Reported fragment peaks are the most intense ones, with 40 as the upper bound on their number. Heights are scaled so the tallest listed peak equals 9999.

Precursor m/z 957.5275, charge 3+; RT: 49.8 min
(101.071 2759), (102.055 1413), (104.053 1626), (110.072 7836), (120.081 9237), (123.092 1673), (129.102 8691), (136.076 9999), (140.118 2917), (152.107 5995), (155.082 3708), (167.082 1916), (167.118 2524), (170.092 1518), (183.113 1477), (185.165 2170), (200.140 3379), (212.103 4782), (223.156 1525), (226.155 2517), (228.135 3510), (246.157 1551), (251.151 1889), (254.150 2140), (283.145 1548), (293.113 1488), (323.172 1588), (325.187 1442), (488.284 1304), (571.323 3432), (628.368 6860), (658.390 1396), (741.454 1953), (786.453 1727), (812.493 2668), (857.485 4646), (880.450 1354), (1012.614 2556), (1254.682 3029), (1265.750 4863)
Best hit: VLNNGDLGENK[+68.0262]GVNLPGVSIALPALAEK
Probability: 60%
Assignments:
(101.071 2759) "?", (102.055 1413) "Imm-E", (104.053 1626) "?", (110.072 7836) "?", (120.081 9237) "?", (123.092 1673) "?", (129.102 8691) "y1-H2O", (136.076 9999) "?", (140.118 2917) "?", (152.107 5995) "?", (155.082 3708) "?", (167.082 1916) "?", (167.118 2524) "?", (170.092 1518) "?", (183.113 1477) "?", (185.165 2170) "a2", (200.140 3379) "?", (212.103 4782) "?", (223.156 1525) "?", (226.155 2517) "?", (228.135 3510) "?", (246.157 1551) "?", (251.151 1889) "?", (254.150 2140) "?", (283.145 1548) "?", (293.113 1488) "?", (323.172 1588) "?", (325.187 1442) "?", (488.284 1304) "?", (571.323 3432) "?", (628.368 6860) "y6", (658.390 1396) "?", (741.454 1953) "y7", (786.453 1727) "?", (812.493 2668) "y8", (857.485 4646) "?", (880.450 1354) "b17++", (1012.614 2556) "y10", (1254.682 3029) "?", (1265.750 4863) "y13"

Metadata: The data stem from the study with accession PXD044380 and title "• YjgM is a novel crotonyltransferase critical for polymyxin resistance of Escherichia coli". Organism(s): Escherichia coli. Recorded for this sample: material: whole-cell protein; genotype: wild type; extract: crotonyl-lysine peptide enrichment. The peptides result from digestion with trypsin. Measured on Q Exactive (HCD).